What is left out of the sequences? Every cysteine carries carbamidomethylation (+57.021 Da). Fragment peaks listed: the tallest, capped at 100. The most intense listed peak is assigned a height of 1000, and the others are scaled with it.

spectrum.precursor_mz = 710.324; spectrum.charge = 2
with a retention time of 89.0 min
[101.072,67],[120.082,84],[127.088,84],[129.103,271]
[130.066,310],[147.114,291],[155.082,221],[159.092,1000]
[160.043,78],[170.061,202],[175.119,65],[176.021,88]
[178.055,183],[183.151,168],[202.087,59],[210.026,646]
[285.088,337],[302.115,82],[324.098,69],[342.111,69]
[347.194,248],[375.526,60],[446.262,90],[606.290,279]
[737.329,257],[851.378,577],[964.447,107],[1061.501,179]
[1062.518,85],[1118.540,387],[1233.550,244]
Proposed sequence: WDGPINMCVAEK, probability 0.99
Mods: only the fixed ones
Elemental formula: C61H94N16O19S2
Calculated monoisotopic mass: 1418.6323 Da
Cleavages seen: 10 of 11
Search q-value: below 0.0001
Order not fixed by the main ion series: A10-E11
Marked peaks:
127.088 → internal GP-CO
129.103 → y1-H2O
147.114 → y1
155.082 → internal GP
159.092 → imm. W
302.115 → b2
347.194 → y3
446.262 → y4
606.290 → y5
737.329 → y6
851.378 → y7
964.447 → y8
1061.501 → y9
1118.540 → y10
1233.550 → y11

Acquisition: For digestion, trypsin was used. The instrument in this experiment was Q Exactive.